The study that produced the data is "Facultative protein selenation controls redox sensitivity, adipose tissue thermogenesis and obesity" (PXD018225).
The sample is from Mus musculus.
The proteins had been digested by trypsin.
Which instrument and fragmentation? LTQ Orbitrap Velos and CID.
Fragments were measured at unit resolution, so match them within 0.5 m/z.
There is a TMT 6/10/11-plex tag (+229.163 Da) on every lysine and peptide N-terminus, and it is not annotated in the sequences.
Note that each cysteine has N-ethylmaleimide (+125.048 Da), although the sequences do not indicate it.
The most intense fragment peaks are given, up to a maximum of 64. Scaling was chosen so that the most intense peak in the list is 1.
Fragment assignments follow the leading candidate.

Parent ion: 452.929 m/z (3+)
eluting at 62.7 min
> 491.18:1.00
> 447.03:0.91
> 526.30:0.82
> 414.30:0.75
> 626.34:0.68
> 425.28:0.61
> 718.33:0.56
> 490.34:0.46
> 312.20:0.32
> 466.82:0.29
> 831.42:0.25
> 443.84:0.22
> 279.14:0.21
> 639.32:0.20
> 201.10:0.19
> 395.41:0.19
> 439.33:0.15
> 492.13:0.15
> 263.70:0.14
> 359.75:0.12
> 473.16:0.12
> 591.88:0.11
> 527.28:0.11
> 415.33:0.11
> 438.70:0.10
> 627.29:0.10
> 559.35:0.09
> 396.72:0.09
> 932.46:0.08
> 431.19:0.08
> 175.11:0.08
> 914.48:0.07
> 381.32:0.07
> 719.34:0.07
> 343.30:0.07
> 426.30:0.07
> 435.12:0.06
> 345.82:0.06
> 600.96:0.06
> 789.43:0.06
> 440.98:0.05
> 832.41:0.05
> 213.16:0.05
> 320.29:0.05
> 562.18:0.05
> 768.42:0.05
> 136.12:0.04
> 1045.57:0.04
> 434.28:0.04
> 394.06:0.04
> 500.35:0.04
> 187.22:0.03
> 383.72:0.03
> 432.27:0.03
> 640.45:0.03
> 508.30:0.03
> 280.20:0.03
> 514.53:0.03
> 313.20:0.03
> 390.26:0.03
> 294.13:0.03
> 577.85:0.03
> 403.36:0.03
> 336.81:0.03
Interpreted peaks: y1 (175.11), y2 (312.20), y3 (425.28), y3++ (213.16), y4 (526.30), y4++ (263.70), y5 (639.32), y5++ (320.29), y6++ (434.28), b1 (343.30), b2 (490.34), b3 (718.33), b3++ (359.75), b4 (831.42), b5 (932.46), b5++ (466.82), b6 (1045.57), b7++ (591.88), y2-H2O (294.13), b5-H2O (914.48), parent-H2O+++ (447.03), y3 13C (426.30), y4 13C (527.28), y5 13C (640.45), b3 13C (719.34), b4 13C (832.41)
Peptide: LFCLTLHR
Reliability: 0.99
Runners-up: none
Modified residues: only the fixed ones | Elemental formula: C60[13C]4H102N15[15N]O14S | Cleavages seen: 7 of 7 | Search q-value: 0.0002 | Protein's organism: Mus musculus | Measured neutral mass: 1355.765 Da | Residues whose order the peaks leave open: none